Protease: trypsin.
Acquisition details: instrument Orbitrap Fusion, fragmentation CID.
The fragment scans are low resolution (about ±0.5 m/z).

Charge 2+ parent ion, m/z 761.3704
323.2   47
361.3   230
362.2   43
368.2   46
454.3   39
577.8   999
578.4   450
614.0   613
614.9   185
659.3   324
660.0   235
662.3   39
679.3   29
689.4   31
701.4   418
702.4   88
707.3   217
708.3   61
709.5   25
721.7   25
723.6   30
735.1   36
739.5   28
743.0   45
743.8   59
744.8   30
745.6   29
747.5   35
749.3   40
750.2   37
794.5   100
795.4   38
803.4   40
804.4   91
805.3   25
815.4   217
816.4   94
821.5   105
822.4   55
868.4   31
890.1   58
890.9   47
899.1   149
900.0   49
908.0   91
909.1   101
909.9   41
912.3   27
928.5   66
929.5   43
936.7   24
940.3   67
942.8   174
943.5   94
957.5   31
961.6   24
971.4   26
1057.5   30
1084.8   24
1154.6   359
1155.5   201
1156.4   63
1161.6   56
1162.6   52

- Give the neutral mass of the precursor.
  (m/z − 1.00728) × 2 = 1520.726 Da.

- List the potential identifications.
  GFYPELNPQDWR
Estimated confidence: 99%
Not ruled out: none

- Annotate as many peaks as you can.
  361.3 y2; 701.4 y5; 815.4 y6; 928.5 y7; 1057.5 y8; 1154.6 y9; 577.8 y9^2+; 659.3 y10^2+; 368.2 b3; 707.3 b6; 821.5 b7; 1161.6 b10; 689.4 b6-H2O; 803.4 b7-H2O; 804.4 b7-NH3; 679.3 a6; 362.2 y2 13C; 702.4 y5 13C; 708.3 b6 13C; 805.3 b7-NH3 13C; 816.4 y6 13C; 822.4 b7 13C; 929.5 y7 13C; 1155.5 y9 13C

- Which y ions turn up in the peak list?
  y2, y5, y6, y7, y8, y9 and y10.

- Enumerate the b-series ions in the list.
  b3, b6, b7 and b10.